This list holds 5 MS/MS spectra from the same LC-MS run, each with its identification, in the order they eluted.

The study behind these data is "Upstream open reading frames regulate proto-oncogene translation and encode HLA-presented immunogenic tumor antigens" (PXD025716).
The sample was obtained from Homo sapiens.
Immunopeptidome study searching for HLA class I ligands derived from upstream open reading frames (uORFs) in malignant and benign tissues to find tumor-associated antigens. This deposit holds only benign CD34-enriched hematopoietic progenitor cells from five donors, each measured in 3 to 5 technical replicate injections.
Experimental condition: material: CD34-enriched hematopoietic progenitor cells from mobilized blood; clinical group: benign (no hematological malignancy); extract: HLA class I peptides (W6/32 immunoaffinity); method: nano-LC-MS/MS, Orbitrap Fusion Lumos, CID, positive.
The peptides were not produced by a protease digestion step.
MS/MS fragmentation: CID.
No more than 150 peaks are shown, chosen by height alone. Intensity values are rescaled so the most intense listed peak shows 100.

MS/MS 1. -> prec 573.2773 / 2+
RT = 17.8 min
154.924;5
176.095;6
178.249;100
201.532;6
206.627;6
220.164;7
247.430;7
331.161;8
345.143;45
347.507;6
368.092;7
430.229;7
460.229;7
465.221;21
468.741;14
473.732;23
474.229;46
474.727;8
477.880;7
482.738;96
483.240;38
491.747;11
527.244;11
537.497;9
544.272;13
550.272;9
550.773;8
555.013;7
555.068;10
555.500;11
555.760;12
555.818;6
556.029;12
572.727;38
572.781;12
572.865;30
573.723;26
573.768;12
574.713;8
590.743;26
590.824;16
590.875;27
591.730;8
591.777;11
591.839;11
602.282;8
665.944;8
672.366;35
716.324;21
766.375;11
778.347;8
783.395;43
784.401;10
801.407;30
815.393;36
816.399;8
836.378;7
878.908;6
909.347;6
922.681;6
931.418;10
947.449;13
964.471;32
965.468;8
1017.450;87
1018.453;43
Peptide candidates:
* KSDVNKEYY (secure, 99%)
Mods: none | Share of listed intensity explained: 54% | Backbone bonds with an ion: 7 of 8 | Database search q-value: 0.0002
Marked peaks:
331.161 b3+
345.143 y2+
430.229 b4+
473.732 b8-H2O++
474.229 b8-NH3++
474.727 b8-NH3++ M+1
482.738 b8++
483.240 b8++ M+1
527.244 b5-NH3+
544.272 b5+
602.282 y4+
672.366 b6+
716.324 y5+
783.395 b7-H2O+
784.401 b7-H2O+ M+1
801.407 b7+
815.393 y6+
816.399 y6+ M+1
947.449 b8-NH3+
964.471 b8+
965.468 b8+ M+1
1017.450 y8+
1018.453 y8+ M+1

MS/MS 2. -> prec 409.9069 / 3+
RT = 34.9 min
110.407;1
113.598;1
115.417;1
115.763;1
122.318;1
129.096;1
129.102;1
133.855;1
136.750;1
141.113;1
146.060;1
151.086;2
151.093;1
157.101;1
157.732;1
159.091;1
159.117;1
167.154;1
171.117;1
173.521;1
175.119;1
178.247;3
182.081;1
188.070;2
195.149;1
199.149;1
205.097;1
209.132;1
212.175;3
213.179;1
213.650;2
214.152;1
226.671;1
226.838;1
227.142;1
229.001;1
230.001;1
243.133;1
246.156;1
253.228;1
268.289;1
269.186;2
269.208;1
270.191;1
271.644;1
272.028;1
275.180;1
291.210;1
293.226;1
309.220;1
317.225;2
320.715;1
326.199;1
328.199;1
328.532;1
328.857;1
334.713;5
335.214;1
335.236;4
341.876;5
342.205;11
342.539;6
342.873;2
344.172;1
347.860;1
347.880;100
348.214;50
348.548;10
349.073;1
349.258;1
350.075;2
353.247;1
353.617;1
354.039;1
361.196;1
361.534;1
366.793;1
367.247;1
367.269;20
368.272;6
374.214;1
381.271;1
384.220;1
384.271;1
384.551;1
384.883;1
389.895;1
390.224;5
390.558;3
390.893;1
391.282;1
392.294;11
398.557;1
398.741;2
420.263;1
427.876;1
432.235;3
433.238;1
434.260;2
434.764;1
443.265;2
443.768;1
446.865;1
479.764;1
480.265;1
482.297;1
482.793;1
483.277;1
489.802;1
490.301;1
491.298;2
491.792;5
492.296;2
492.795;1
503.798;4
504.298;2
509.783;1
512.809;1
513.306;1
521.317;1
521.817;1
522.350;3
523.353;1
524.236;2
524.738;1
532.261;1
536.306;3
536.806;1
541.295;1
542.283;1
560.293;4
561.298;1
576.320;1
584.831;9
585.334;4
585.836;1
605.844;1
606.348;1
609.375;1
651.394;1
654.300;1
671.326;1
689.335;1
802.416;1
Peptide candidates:
* RIRLEQARW (probable, 90%)
Mods: none | Share of listed intensity explained: 11% | Backbone bonds with an ion: 8 of 8 | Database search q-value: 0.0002
Marked peaks:
159.091 imm(W)
205.097 y1+
213.650 b3++
214.152 b3++ M+1
326.199 b5-NH3++
334.713 b5++
335.214 b5++ M+1
344.172 y2-NH3+
361.196 y2+
398.741 b6++
432.235 y3+
433.238 y3+ M+1
434.260 b7++
434.764 b7++ M+1
479.764 y7++
480.265 y7++ M+1
503.798 b8-NH3++
504.298 b8-NH3++ M+1
522.350 b4-NH3+
523.353 b4-NH3+ M+1
536.306 y8++
536.806 y8++ M+1
542.283 y4-H2O+
560.293 y4+
561.298 y4+ M+1
651.394 b5-NH3+
671.326 y5-H2O+
689.335 y5+
802.416 y6+

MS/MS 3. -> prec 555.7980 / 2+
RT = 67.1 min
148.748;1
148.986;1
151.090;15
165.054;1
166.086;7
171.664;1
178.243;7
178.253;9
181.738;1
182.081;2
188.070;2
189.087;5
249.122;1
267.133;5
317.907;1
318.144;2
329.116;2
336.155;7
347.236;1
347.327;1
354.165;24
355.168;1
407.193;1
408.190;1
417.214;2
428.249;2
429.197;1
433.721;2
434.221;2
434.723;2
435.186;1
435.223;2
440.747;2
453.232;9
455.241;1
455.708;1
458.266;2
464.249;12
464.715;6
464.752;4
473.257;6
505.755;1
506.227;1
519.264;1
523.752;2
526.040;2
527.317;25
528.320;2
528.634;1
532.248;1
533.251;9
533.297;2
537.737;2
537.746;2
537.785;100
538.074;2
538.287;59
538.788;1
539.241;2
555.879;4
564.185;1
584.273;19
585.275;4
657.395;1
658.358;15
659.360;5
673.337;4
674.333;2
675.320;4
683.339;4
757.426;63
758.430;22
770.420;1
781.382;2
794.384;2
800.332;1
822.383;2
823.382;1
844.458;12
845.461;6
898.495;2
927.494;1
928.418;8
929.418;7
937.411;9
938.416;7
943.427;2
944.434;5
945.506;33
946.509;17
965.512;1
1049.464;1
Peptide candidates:
* KALDVMVSTF (secure, 99%)
Mods: none | Share of listed intensity explained: 49% | Backbone bonds with an ion: 6 of 9 | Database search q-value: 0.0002
Marked peaks:
166.086 y1+
189.087 int. ST
249.122 y2-H2O+
267.133 y2+
336.155 y3-H2O+
354.165 y3+
355.168 y3+ M+1
417.214 int. VMVS
428.249 b4+
435.223 y4-H2O+
453.232 y4+
464.249 b9-H2O++
464.752 b9-H2O++ M+1
473.257 b9++
527.317 b5+
528.320 b5+ M+1
584.273 y5+
585.275 y5+ M+1
658.358 b6+
659.360 b6+ M+1
683.339 y6+
757.426 b7+
758.430 b7+ M+1
844.458 b8+
845.461 b8+ M+1
927.494 b9-H2O+
945.506 b9+
946.509 b9+ M+1

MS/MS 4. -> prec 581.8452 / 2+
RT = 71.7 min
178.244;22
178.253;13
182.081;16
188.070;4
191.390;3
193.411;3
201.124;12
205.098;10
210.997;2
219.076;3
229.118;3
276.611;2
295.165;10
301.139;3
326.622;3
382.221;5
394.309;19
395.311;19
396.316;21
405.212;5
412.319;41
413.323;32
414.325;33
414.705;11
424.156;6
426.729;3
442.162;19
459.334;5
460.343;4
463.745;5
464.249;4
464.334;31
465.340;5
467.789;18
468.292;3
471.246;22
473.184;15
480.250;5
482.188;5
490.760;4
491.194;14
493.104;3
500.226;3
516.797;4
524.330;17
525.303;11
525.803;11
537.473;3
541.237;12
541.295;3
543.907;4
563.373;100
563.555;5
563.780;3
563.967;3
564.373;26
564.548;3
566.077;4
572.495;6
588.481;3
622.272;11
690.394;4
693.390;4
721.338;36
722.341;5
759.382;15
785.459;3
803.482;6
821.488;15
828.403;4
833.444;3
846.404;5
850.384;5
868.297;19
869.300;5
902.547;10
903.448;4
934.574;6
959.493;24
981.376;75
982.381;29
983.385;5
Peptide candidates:
* DIIEKLRIY (probable, 90%)
Mods: none | Share of listed intensity explained: 13% | Backbone bonds with an ion: 6 of 8 | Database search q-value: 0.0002
Marked peaks:
182.081 y1+
201.124 a2+
229.118 b2+
295.165 y2+
467.789 y7++
468.292 y7++ M+1
471.246 b4+
524.330 y8++
803.482 y6-H2O+
821.488 y6+
934.574 y7+

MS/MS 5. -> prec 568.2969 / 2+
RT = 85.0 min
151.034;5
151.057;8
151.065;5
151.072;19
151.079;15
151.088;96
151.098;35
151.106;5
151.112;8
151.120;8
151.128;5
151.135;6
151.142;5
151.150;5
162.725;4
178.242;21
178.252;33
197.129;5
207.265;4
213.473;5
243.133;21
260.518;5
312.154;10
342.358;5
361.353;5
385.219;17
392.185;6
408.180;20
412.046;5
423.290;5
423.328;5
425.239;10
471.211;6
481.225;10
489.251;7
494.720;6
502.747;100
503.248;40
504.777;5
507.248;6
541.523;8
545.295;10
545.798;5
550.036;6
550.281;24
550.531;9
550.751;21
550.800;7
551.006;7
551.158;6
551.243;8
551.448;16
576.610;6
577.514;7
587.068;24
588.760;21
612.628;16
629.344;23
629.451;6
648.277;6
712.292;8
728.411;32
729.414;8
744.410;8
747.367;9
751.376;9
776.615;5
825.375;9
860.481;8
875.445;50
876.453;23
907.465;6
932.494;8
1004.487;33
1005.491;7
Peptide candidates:
* DIRLMVM[+15.9949]EI (secure, 99%)
Mods: oxidation on M7 | Share of listed intensity explained: 38% | Backbone bonds with an ion: 6 of 8 | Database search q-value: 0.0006
Marked peaks:
243.133 y2-H2O+
385.219 b3+
408.180 y3+
502.747 b8++
503.248 b8++ M+1
507.248 y4+
629.344 b5+
728.411 b6+
729.414 b6+ M+1
751.376 y6+
875.445 b7+
876.453 b7+ M+1
907.465 y7+
1004.487 b8+
1005.491 b8+ M+1